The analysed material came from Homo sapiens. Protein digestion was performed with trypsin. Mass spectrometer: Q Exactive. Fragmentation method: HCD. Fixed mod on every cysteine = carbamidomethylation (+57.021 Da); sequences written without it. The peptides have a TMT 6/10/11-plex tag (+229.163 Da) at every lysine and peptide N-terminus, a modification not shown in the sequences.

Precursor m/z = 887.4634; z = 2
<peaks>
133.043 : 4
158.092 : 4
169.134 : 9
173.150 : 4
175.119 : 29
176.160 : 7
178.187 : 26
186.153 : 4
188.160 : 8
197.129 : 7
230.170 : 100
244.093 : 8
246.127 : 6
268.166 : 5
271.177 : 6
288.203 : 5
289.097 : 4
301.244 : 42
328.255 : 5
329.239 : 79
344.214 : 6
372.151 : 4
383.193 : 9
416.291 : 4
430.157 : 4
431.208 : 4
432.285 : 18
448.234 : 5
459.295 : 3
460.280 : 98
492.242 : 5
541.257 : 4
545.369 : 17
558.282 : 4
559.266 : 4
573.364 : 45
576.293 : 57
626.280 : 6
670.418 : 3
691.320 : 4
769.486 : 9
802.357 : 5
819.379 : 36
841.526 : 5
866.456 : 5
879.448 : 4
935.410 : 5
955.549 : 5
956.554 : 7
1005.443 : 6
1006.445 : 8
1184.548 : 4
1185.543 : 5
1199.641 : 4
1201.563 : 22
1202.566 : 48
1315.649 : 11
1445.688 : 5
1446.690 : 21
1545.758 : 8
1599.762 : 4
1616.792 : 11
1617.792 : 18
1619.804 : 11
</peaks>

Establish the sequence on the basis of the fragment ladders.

In neutral form, the 2+ precursor at m/z 887.4634 has a mass of 1772.912 Da.

Starting from water plus a proton (19.018), the y series reads from the C-terminus:
y1 175.119: +156.101 = R
y2 288.203: +113.084 = L/I
y3 448.234: +160.031 = C(+57.02)
y4 576.293: +128.059 = Q
y5 691.320: +115.027 = D
y6 819.379: +128.059 = Q
y 1005.443: +186.064 = perhaps W, or A + D, or E + G (order unknown)
y 1201.563: +196.120 = perhaps P + V (order unknown)
y 1445.688: +244.125 = perhaps F + P, or L/I + M (order unknown)
Interval from the last y ion to the full peptide (MH+): 328.23 = V with the terminal +229.16

Stepping through the b ions from the N-terminus, beginning from a proton (1.007):
b1 329.239: +328.232 = V with the terminal +229.16
b2 460.280: +131.041 = M
b3 573.364: +113.084 = L/I
b4 670.418: +97.054 = P
b5 769.486: +99.068 = V
b 955.549: +186.063 = perhaps W, or A + D, or E + G (order unknown)

Partial sequence: VMLPV[186.063]QDQCLR. Read L as L or I.

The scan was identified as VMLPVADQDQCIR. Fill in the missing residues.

186.063: AD, 186.064 by calculation
Peptide mass: 1772.912 Da (calculated).

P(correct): 0.99
Peaks accounted for:
175.119 y1
288.203 y2
448.234 y3
576.293 y4
691.320 y5
819.379 y6
1005.443 y8
1201.563 y10
1445.688 y12
329.239 b1
460.280 b2
573.364 b3
670.418 b4
769.486 b5
955.549 b7
158.092 y1-NH3
271.177 y2-NH3
431.208 y3-NH3
558.282 y4-H2O
559.266 y4-NH3
802.357 y6-NH3
1184.548 y10-NH3
301.244 a1
432.285 a2
545.369 a3
169.134 PV-CO internal
197.129 PV internal
244.093 DQ internal
268.166 PVA internal
289.097 QC internal
372.151 QDQ internal
383.193 PVAD internal
430.157 ADQD internal
626.280 PVADQD internal
133.043 Imm-C(cam)
230.170 whole tag
1185.543 y10-NH3 iso1